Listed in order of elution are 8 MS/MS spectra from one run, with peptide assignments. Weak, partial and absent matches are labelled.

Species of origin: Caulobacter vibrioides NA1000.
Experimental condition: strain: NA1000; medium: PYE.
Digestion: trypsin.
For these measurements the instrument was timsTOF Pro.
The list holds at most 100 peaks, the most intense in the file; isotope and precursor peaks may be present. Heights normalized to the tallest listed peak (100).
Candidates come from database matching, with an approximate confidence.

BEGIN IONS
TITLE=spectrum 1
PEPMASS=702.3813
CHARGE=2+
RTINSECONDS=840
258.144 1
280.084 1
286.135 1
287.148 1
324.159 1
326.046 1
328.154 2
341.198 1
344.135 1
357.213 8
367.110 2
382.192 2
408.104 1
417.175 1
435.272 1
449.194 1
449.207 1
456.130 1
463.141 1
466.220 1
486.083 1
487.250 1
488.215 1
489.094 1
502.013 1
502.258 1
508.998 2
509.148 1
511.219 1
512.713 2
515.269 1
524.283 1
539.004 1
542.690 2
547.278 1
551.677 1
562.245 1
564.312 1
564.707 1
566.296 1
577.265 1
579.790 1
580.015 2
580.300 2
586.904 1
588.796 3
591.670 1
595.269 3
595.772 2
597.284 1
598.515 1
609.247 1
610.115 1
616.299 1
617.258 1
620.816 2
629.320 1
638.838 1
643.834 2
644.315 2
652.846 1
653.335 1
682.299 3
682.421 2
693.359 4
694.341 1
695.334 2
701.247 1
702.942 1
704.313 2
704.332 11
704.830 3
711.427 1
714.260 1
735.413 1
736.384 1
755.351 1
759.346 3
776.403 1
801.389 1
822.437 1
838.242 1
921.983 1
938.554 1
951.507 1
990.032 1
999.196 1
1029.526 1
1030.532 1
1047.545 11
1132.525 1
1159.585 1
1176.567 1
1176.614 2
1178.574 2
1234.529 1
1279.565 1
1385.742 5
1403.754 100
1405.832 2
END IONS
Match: VKEPQKVEW(kyn)EK
Estimated probability: 0.85
Molecular formula: C63H102N16O20
Matched peaks:
precursor: 1403.754
y8: 1047.545
b3: 357.213
y9^2: 588.796
y4: 595.269
y10-H2O^2: 643.834
b10-NH3^2: 620.816
b10^2: 629.320
y9-H2O^2: 579.790
y8^2: 524.283
y10^2: 652.846
b5-H2O: 564.312
y5: 694.341
y2-H2O: 258.144
y4-H2O: 577.265
y8-H2O^2: 515.269
y3-NH3: 449.207
y8-H2O: 1029.526
y8-H2O M+1: 1030.532
y6: 822.437

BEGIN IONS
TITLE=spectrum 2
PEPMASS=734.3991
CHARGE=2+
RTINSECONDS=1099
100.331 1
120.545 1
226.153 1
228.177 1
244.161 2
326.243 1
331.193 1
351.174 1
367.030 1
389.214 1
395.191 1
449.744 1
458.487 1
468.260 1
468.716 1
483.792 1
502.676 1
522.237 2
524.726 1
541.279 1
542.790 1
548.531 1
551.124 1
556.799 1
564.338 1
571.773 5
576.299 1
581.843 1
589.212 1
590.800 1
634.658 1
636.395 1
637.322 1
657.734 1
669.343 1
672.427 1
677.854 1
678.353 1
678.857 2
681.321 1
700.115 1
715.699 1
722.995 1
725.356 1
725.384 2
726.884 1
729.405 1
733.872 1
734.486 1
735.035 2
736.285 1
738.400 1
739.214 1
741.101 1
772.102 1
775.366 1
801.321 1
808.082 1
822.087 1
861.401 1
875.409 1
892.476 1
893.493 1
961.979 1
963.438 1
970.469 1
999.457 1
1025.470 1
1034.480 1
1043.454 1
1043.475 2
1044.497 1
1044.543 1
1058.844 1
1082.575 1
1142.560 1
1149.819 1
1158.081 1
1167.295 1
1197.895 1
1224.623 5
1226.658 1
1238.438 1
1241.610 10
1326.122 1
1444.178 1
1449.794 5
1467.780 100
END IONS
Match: IIVVGH(cam)TDTSGSPK
Estimated probability: 0.35
Matched peaks:
precursor: 1467.780
y12: 1241.610
y11^2: 571.773
b12: 1224.623
y2: 244.161
precursor-H2O^2: 725.384
y10: 1043.475
y10^2: 522.237
y13-NH3^2: 669.343
y13^2: 677.854
y2-H2O: 226.153
y13^2 M+1: 678.353
y10-H2O: 1025.470
y11: 1142.560
y6: 576.299
b3: 326.243
y3: 331.193
b8: 892.476

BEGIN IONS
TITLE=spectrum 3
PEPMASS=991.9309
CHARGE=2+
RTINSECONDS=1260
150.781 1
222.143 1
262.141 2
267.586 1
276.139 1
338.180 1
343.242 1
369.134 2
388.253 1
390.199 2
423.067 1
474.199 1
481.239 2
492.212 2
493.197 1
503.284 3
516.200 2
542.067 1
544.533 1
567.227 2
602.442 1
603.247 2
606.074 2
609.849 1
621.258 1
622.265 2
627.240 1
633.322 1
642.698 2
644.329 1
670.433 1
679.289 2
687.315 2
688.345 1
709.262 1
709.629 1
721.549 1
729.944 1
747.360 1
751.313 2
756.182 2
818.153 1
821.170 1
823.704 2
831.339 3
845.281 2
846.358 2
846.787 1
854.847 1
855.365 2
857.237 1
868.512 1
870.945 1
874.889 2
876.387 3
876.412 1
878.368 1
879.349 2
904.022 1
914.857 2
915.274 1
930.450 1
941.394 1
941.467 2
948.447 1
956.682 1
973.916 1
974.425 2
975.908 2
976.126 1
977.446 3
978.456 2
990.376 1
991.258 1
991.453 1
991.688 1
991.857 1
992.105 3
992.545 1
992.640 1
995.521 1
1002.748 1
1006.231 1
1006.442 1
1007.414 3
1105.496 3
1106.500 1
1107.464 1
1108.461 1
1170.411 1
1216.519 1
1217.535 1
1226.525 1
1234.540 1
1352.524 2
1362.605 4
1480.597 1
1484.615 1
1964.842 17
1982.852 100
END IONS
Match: FQSEEQ(deam)QQTEDELQDK
Estimated probability: 0.55
Other candidates: FQSEEQQ(deam)QTEDELQDK (confidence 0.40)
Matched peaks under the best match:
precursor: 1982.852
y11: 1362.605
y9: 1105.496
y7: 876.387
y8: 977.446
y4: 503.284
y8 M+1: 978.456
b5-H2O: 603.247
y2: 262.141
y3: 390.199
b4: 492.212
b9: 1107.464
b2: 276.139
b12: 1480.597
b5: 621.258
y6: 747.360
y9 M+1: 1106.500
y10-NH3: 1216.519
b7: 878.368
b9 M+1: 1108.461
b4-H2O: 474.199

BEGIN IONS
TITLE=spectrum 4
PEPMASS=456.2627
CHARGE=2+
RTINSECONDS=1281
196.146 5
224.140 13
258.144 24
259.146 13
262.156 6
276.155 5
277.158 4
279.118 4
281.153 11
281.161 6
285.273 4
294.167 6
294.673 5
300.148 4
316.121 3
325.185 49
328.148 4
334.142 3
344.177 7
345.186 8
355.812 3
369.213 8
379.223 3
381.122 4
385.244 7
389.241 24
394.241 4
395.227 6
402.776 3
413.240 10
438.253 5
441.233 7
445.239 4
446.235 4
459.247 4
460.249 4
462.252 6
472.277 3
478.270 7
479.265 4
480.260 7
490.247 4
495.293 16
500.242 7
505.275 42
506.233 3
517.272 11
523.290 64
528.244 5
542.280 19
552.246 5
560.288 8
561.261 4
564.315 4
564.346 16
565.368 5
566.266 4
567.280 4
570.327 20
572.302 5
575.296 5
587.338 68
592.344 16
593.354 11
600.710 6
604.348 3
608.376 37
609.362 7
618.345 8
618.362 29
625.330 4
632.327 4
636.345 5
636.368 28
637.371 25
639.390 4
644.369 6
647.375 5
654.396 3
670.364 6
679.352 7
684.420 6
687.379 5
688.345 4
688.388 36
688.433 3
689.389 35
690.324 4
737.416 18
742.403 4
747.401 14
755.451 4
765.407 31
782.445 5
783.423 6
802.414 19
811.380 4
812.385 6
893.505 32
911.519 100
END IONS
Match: no confident match

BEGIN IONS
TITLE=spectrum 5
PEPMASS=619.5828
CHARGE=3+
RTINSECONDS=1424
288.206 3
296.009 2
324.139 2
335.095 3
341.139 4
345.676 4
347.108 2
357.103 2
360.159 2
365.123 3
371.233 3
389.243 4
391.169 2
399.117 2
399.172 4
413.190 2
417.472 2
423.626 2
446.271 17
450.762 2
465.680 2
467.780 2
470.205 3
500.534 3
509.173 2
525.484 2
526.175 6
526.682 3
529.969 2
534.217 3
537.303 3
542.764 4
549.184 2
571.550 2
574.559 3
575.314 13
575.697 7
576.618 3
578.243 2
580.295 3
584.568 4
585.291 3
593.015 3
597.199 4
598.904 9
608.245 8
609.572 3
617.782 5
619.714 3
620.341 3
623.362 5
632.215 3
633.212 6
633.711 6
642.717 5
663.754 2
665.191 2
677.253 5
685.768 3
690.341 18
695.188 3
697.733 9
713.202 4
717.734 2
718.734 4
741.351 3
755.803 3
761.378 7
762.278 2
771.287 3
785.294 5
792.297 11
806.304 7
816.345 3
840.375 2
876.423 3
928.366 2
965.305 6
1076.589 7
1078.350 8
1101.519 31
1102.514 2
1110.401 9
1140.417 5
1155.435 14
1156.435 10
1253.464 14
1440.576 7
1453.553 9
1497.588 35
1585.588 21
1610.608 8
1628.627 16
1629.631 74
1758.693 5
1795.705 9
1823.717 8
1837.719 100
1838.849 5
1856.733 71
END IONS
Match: EVMGATNPENADEGTIR with an iron(III) ion in place of three protons (+52.911 Da) (unlocalised)
Estimated probability: 0.90
Matched peaks:
precursor: 1856.733
y14: 1497.588
y6: 690.341
y4: 446.271
y15: 1628.627
y5: 575.314
y15-H2O: 1610.608
b10-H2O: 1078.350
y13: 1440.576
y15-NH3^2: 806.304
y7: 761.378
b9-NH3: 965.305
y3: 389.243
y6^2: 345.676
b4-H2O: 399.172
b5-H2O: 470.205
y2: 288.206
b3: 360.159

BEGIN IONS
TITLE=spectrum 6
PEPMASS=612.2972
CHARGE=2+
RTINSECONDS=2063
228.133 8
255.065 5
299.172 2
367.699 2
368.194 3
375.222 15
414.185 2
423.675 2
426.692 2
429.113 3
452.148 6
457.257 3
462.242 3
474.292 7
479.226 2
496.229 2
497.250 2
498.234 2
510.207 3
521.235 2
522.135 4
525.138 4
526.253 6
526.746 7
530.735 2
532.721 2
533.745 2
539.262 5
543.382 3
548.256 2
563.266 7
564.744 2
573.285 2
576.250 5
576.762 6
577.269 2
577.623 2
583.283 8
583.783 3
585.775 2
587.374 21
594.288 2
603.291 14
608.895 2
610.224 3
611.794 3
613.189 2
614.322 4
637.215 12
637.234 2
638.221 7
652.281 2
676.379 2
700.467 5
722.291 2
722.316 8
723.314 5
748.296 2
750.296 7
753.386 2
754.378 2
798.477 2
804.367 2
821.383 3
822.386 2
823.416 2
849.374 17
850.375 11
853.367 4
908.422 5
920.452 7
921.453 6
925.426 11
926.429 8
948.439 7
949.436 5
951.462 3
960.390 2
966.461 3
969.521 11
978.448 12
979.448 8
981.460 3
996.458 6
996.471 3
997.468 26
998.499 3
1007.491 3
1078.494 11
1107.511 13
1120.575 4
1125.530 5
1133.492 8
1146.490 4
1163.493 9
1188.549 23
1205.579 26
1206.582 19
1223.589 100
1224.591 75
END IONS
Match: VQAGDLLVVEK plus an iron(III) ion in place of three protons (+52.911 Da), site not determined
Estimated probability: 0.90
Matched peaks:
precursor: 1223.589
precursor M+1: 1224.591
y5: 587.374
b8: 849.374
y3: 375.222
precursor-H2O^2: 603.291
y10-NH3: 1107.511
y9-H2O: 978.448
b6: 637.215
b8 M+1: 850.375
y8: 925.426
y8 M+1: 926.429
y9-H2O M+1: 979.448
b2: 228.133
b6 M+1: 638.221
y4: 474.292
b9: 948.439
b7: 750.296
y9: 996.458
y6: 700.467
b9 M+1: 949.436
y4-NH3: 457.257
b3: 299.172

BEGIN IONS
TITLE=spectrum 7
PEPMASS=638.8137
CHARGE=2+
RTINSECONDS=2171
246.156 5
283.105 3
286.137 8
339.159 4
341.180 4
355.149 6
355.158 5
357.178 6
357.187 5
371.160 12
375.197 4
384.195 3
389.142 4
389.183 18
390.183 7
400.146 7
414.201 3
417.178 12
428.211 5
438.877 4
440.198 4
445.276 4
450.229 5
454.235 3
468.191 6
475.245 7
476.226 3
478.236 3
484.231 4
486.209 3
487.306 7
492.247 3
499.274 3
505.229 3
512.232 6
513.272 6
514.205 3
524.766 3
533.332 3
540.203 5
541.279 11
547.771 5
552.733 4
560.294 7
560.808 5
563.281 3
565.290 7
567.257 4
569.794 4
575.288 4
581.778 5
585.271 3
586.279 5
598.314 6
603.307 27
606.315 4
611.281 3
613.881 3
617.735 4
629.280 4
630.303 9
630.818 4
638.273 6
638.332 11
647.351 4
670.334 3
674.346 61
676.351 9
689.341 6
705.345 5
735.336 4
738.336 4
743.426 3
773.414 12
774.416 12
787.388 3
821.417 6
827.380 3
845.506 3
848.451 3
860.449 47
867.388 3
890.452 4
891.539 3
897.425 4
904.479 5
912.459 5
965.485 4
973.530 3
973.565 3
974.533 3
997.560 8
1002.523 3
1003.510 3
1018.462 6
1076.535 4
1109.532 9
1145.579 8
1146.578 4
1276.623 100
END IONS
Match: MN(deam)GLSVALDEAR
Estimated probability: 0.99
Molecular formula: C52H89N15O20S
Matched peaks:
precursor: 1276.623
y6: 674.346
y8: 860.449
y5: 603.307
a4: 389.183
b4: 417.178
y7: 773.414
y7 M+1: 774.416
precursor-NH3^2: 630.303
y11: 1145.579
N(deam)GL internal: 286.137
a4 M+1: 390.183
y2: 246.156
y5-NH3: 586.279
y3-H2O: 357.187
y3: 375.197
y11 M+1: 1146.578
y9: 973.530
b6-H2O: 585.271
y9 M+1: 974.533

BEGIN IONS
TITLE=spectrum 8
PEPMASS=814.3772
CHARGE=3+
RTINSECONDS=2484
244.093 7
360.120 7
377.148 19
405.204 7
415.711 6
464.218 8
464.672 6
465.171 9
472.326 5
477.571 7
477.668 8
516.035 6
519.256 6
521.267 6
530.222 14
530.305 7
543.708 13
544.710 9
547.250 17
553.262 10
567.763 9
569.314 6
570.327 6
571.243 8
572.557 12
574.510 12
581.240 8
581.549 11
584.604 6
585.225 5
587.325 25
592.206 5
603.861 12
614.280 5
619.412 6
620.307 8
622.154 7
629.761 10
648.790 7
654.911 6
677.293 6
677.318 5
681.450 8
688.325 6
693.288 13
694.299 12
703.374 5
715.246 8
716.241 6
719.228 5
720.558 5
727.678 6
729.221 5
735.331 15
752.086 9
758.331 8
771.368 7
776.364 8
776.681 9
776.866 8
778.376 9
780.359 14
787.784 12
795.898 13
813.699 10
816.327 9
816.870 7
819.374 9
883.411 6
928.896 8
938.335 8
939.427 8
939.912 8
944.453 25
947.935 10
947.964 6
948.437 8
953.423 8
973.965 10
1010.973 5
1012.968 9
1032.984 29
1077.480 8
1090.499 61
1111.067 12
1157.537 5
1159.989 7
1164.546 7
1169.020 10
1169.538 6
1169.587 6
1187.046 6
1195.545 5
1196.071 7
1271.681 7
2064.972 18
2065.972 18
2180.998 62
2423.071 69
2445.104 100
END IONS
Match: NFDGLEVDGTVAQINQDGQLNR and a potassium ion in place of a proton (+37.956 Da), position not fixed by the fragments
Estimated probability: 0.40
Matched peaks:
y20^2: 1090.499
y19^2: 1032.984
y5: 587.325
y8: 944.453
b3: 377.148
y19 M+1: 2065.972
y19: 2064.972
b5: 547.250
b5-NH3: 530.222
y17^2: 947.935
y17^2 M+1: 948.437
y21^3: 776.364
y17-NH3^2: 939.427
b7-NH3: 758.331
y8-NH3^2: 464.218
y11-NH3^2: 620.307
b3-NH3: 360.120
y4: 530.305
a5: 519.256
y16^2: 883.411
y7^2: 415.711